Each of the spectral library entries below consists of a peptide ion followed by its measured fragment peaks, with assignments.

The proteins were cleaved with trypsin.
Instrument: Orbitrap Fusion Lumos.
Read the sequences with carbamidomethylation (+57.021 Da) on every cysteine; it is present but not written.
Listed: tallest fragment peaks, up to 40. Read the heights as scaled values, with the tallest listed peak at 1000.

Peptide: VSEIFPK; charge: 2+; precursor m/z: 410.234
102.0544 | 52 <Imm-E>
110.0707 | 48
120.0805 | 88 <Imm-F>
129.1023 | 112 <y1-H2O>
130.0856 | 38 <y1-NH3>
141.1018 | 30
147.1129 | 132 <y1>
159.0910 | 24
159.1124 | 192 <a2>
161.0013 | 54
169.0965 | 28 <b2-H2O>
175.1183 | 51
187.1081 | 73 <b2>
189.0860 | 48 <internal-SE-CO>
197.1272 | 23
199.1074 | 42
215.1384 | 28 <internal-EI-CO>
217.0814 | 193 <internal-SE>
222.0068 | 29
226.1544 | 152 <y2-H2O>
227.1016 | 27
233.1632 | 22
243.1331 | 51 <internal-EI>
244.1648 | 1000 <y2>
245.1280 | 37 <internal-FP>
298.1397 | 27 <b3-H2O>
303.2132 | 28
313.1512 | 22
315.9935 | 34
330.1645 | 279 <internal-SEI>
391.2330 | 288 <y3>
477.2352 | 24 <internal-SEIF>
503.3286 | 35
504.3188 | 78 <y4>
615.3547 | 34 <y5-H2O>
618.3568 | 61
633.3591 | 129 <y5>
702.3728 | 35 <y6-H2O>
717.4199 | 73
720.3926 | 439 <y6>
Probability correct: 99%

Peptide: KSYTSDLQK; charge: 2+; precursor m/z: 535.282
101.0708 | 97 <Imm-Q>
101.1070 | 62 <a1>
129.1020 | 1000 <y1-H2O>
130.0862 | 151 <y1-NH3>
136.0752 | 54 <Imm-Y>
147.1125 | 266 <y1>
175.1187 | 164
198.1236 | 66 <b2-H2O>
216.1340 | 73 <b2>
230.1501 | 131
240.1343 | 77
242.1494 | 73 <internal-LQ>
257.1604 | 95 <y2-H2O>
258.1440 | 306 <y2-NH3>
275.1707 | 123 <y2>
278.1525 | 149
286.1503 | 188
388.2549 | 219 <y3>
417.1940 | 58 <internal-TSDL>
491.2394 | 161
503.2816 | 62 <y4>
518.2482 | 105
526.2754 | 91 <prec-H2O 2+>
554.2109 | 52
590.3152 | 169 <y5>
664.2910 | 60 <b6-H2O>
665.2798 | 76 <b6-NH3>
682.3021 | 312 <b6>
691.3606 | 266 <y6>
767.3952 | 70 <a7>
777.3747 | 51 <b7-H2O>
795.3845 | 167 <b7>
812.4054 | 77
854.4265 | 467 <y7>
923.4448 | 137 <b8>
924.4369 | 130 <y8-NH3>
941.4554 | 998 <y8>
951.4397 | 59
1033.5072 | 75
1052.5284 | 270
Probability correct: 99%

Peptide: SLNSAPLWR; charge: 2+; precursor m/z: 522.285
104.0527 | 160
110.0710 | 118
117.1019 | 70
136.0754 | 528
173.1280 | 916 <a2>
175.1189 | 222 <y1>
201.1229 | 210 <b2>
202.0814 | 109 <internal-NS>
223.1550 | 86
228.1339 | 116 <internal-LN>
251.1497 | 128
285.1547 | 72
286.1718 | 58 <y4 2+>
338.1813 | 647
393.2567 | 67
421.2549 | 246
453.2057 | 79
492.3296 | 108
520.3230 | 424
550.2602 | 279
554.3085 | 96 <y4-NH3>
571.3337 | 918 <y4>
585.3696 | 69
586.3740 | 289
607.2811 | 511
642.3716 | 246 <y5>
660.4029 | 186
683.3875 | 78
729.4040 | 433 <y6>
738.3157 | 102
767.3475 | 128
781.4099 | 113
795.3412 | 184
809.4291 | 72
816.4919 | 516
826.4159 | 134 <y7-NH3>
827.4361 | 180
843.4448 | 1000 <y7>
882.3777 | 174
926.5365 | 99
Probability correct: 99%

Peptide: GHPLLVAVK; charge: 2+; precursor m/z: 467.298
110.0710 | 108 <Imm-H>
120.0807 | 70
122.0712 | 103
129.1019 | 96 <y1-H2O>
130.0861 | 74 <y1-NH3>
147.1126 | 127 <y1>
150.0662 | 115
166.0607 | 35
167.0925 | 480 <a2>
178.0608 | 434
183.1488 | 163 <internal-PL-CO>
185.1646 | 40
195.0873 | 1000 <b2>
211.1438 | 232 <internal-PL>
246.1811 | 46 <y2>
247.1108 | 77
284.1973 | 41 <internal-LVA>
317.2176 | 117 <y3>
324.2277 | 270 <internal-PLL>
381.2494 | 51
395.2618 | 40
395.3028 | 43
403.5477 | 36
416.2846 | 99 <y4>
423.2950 | 159 <internal-PLLV>
494.3322 | 327 <internal-PLLVA>
518.3051 | 42 <b5>
529.3699 | 81 <y5>
564.2525 | 56
581.2576 | 36
593.4012 | 90 <internal-PLLVAV>
617.3754 | 49 <b6>
632.3239 | 48
688.4127 | 68 <b7>
701.3147 | 77
739.5062 | 698 <y7>
780.3577 | 50
798.3660 | 273
899.4109 | 90
998.4819 | 37
Probability correct: 99%